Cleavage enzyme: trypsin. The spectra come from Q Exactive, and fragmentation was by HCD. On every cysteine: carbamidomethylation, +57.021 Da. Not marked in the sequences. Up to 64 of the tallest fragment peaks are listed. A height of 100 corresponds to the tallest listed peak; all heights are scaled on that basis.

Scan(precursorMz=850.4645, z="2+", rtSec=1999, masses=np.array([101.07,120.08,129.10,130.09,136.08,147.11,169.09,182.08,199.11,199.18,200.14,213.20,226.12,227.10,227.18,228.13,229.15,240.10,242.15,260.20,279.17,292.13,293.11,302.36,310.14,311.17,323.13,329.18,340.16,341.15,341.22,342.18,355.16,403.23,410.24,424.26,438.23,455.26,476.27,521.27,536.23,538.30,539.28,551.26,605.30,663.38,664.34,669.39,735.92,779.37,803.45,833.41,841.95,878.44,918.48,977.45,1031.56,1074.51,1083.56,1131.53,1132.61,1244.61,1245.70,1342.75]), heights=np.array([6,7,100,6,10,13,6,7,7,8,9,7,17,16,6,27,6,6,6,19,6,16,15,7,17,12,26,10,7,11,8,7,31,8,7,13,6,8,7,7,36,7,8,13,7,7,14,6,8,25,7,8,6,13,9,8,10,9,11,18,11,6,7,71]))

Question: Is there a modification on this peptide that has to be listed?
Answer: No, none to report.

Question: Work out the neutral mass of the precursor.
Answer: Using (m/z − 1.00728) × 2, the mass is 1698.914 Da.

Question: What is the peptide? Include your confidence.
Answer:
- DNKPLTLDVEVTDIK	probable, 90%

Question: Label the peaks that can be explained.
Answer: 129.10: y1-H2O; 130.09: y1-NH3; 147.11: y1; 260.20: y2; 340.16: b3-H2O; 341.15: b3-NH3; 476.27: y4; 735.92: y13(2+); 803.45: y7; 841.95: p-NH3(2+); 918.48: y8; 1031.56: y9; 1132.61: y10; 1245.70: y11; 1342.75: y12